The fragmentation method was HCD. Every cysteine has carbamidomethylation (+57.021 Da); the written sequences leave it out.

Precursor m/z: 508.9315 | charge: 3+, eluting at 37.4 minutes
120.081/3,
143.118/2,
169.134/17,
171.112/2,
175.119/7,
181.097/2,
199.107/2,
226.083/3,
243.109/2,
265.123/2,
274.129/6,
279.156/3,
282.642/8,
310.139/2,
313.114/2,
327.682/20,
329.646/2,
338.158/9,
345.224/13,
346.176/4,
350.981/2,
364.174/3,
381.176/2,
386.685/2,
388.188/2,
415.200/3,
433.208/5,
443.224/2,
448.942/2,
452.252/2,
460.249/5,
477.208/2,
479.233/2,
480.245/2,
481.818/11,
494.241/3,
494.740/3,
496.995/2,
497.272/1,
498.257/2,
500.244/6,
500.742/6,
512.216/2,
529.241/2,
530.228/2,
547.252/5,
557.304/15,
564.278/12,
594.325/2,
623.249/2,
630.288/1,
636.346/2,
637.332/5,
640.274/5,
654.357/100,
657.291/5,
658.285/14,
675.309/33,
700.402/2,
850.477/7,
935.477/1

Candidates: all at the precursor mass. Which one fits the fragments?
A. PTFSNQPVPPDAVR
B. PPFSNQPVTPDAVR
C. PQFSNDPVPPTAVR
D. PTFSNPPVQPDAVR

PTFSNQPVPPDAVR, choice A. A count of matched b and y ions gives 13 for A, 5 for B, 2 for C and 9 for D.

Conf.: almost certain, 99%
Ion assignments:
immonium F 120.08
a(2)+ 171.11
y(1)+ 175.12
b(2)-H2O+ 181.10
b(2)+ 199.11
int. NQ 243.11
y(5)++ 279.16
int. PPD 310.14
y(6)++ 327.68
y(3)+ 345.22
b(3)+ 346.18
int. PPDA 381.18
b(4)-H2O+ 415.20
b(4)+ 433.21
y(4)-NH3+ 443.22
y(4)+ 460.25
int. FSNQ 477.21
int. PPDAV 480.25
b(5)-H2O+ 529.24
b(5)-NH3+ 530.23
b(5)+ 547.25
y(5)+ 557.30
y(6)-H2O+ 636.35
y(6)-NH3+ 637.33
y(6)+ 654.36
b(6)-NH3+ 658.29
b(6)+ 675.31
y(8)+ 850.48